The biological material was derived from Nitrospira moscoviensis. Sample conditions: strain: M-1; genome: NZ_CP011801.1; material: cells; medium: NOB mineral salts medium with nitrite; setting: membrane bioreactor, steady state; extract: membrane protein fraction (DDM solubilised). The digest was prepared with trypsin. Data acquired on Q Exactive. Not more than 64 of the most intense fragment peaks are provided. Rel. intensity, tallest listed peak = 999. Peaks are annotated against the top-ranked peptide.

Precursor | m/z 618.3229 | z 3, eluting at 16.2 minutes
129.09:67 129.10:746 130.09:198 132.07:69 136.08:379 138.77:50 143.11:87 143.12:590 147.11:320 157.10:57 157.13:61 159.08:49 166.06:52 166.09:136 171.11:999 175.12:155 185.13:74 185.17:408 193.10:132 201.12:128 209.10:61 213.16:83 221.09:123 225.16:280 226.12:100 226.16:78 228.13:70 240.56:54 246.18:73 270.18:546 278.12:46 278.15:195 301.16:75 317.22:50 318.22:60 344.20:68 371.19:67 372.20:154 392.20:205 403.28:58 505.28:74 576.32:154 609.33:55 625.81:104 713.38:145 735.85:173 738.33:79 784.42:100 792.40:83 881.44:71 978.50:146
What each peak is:
* 147.11 = y(1) +K
* 278.15 = y(2) +M
* 392.20 = y(3) +N
* 505.28 = y(4) +L
* 576.32 = y(5) +A
* 713.38 = y(6) +H
* 784.42 = y(7) +A
* 978.50 = y(9) +GH
* 625.81 = y(12)++ +GSQ
* 735.85 = y(14)++ +GY
* 792.40 = y(15)++ +I
* 171.11 = b(2) +VA
* 270.18 = b(3) +V
* 129.10 = y(1)-H2O
* 130.09 = y(1)-NH3
* 143.12 = a(2)
* 157.13 = internal AL-CO
* 185.13 = internal AL
* 185.17 = internal VI-CO
* 193.10 = internal GY-CO
* 209.10 = internal HA
* 213.16 = internal VI
* 221.09 = internal GY
* 228.13 = internal LN
* 136.08 = imm(Y)
Best hit: VAVIGYGSQGHAHALNMK
Chance of being right: 99%
Mods: none
Elemental formula: C81H129N25O23S
Calculated mass: 1851.9414 Da
Error: +3.0 ppm
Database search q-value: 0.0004
Protein match: Ketol-acid reductoisomerase (NADP(+)) (ilvC, A0A0K2G8M2)
Protein positions: 19-36
Protein's organism: Nitrospira moscoviensis
Measured neutral mass: 1851.947 Da
Residues the ladder does not order: V1-A2, G5-Y6, G7-Q9, G10-H11